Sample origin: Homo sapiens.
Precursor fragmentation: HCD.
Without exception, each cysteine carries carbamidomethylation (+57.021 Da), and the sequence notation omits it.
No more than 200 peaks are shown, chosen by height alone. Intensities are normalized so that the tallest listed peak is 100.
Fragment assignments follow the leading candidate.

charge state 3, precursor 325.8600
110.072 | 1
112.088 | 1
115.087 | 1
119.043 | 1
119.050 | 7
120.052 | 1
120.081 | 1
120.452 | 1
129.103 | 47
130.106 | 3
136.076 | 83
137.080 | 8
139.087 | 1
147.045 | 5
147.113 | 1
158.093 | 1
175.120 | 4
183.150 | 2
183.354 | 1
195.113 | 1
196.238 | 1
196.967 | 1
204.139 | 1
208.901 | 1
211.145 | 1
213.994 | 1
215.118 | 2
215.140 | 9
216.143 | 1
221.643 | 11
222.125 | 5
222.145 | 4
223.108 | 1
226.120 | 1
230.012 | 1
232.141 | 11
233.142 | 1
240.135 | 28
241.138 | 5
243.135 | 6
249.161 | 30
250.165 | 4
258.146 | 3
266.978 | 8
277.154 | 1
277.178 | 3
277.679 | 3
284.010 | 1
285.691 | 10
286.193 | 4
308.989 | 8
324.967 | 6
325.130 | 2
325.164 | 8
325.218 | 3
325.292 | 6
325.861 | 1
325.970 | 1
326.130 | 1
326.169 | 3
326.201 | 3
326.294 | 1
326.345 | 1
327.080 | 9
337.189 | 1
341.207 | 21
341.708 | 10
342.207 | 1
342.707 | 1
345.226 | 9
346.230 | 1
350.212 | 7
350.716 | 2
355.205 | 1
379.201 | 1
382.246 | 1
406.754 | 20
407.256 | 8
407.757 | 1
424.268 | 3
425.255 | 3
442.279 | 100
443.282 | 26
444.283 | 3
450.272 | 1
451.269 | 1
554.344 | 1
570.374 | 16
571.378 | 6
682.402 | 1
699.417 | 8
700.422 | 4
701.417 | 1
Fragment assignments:
175.120,y1
232.141,y2
345.226,y3
442.279,y4
221.643,y4 2+
570.374,y5
285.691,y5 2+
699.417,y6
350.212,y6 2+
406.754,y7 2+
277.154,b2
158.093,y1-NH3
215.118,y2-NH3
424.268,y4-H2O
425.255,y4-NH3
277.178,y5-NH3 2+
341.207,y6-H2O 2+
249.161,a2
325.861,p 3+
183.150,internal PL-CO
211.145,internal PL
215.140,internal IE-CO
240.135,internal EK-H2O
243.135,internal IE
258.146,internal EK
112.088,immonium R-NH3
136.076,immonium Y
137.080,immonium Y M+1
216.143,internal IE-CO M+1
222.145,y4 2+ M+1
241.138,internal EK-H2O M+1
250.165,a2 M+1
286.193,y5 2+ M+1
341.708,y6-H2O 2+ M+1
342.207,y6-H2O 2+ M+2
342.707,y6-H2O 2+ M+3
346.230,y3 M+1
350.716,y6 2+ M+1
407.256,y7 2+ M+1
407.757,y7 2+ M+2
443.282,y4 M+1
444.283,y4 M+2
571.378,y5 M+1
700.422,y6 M+1
Putative peptide: YIEKPLGR, near certain
Molecular formula: C45H74N12O12
Calculated mass: 974.5549 Da
Precursor mass error: +3.3 ppm
Cleavages seen: 7 of 7
Neutral mass: 974.558 Da
Residues the ladder does not order: none